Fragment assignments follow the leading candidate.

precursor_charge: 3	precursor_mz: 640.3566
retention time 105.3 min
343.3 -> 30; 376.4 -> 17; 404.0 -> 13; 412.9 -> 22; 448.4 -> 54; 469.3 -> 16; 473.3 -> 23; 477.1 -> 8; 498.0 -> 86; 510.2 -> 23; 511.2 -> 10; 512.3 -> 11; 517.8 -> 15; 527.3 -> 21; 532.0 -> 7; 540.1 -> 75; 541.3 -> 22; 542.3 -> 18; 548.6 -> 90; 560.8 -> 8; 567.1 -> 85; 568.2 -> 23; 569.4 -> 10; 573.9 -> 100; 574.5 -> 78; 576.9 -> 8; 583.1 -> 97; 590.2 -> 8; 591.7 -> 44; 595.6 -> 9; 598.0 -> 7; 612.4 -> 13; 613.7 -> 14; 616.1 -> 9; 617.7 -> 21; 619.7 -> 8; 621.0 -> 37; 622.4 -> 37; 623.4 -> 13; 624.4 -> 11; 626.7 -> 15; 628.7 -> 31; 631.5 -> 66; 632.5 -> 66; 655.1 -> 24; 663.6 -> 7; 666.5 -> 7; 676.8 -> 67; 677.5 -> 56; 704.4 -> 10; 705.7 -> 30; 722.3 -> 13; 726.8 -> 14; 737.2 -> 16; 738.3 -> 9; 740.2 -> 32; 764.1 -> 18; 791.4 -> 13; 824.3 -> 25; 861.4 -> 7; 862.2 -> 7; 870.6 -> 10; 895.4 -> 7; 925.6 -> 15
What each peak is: 343.3 [y3 or b1], 469.3 [y5-H3PO4], 498.0 [b8++], 510.2 [y4], 548.6 [b9++ or y11++], 567.1 [y5], 568.2 [y5 13C], 583.1 [b10-H2O++], 591.7 [b10++], 632.5 [b11-H2O++], 676.8 [b12++], 705.7 [b13++], 737.2 [y7], 738.3 [y7 13C], 824.3 [y8], 895.4 [b7], 925.6 [y9]
Assignment: [TMT6plex]-IPAVTLAVTSVAGS[Phospho]PAR
Confidence in the match: 0.99
Formula: C79[13C]4H145N21[15N]O27P
Error: -0.6 ppm
Bonds covered: 6 of 16
Protein: Microtubule cross-linking factor 1 (MTCL1, Q9Y4B5)
Protein positions: 183-199
Taxon: Homo sapiens
Precursor neutral mass: 1918.048 Da
Residues whose order the peaks leave open: I1-A7, V11-A12, S14-R17

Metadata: Source species: Homo sapiens. The sample: strain: HEK293T; material: cells; extract: phosphopeptide enrichment (Fe-NTA); fraction: 1. Proteolytic enzyme: trypsin. Instrument and fragmentation method: Orbitrap Fusion Lumos, CID. The fragment scans are low resolution (about ±0.5 m/z).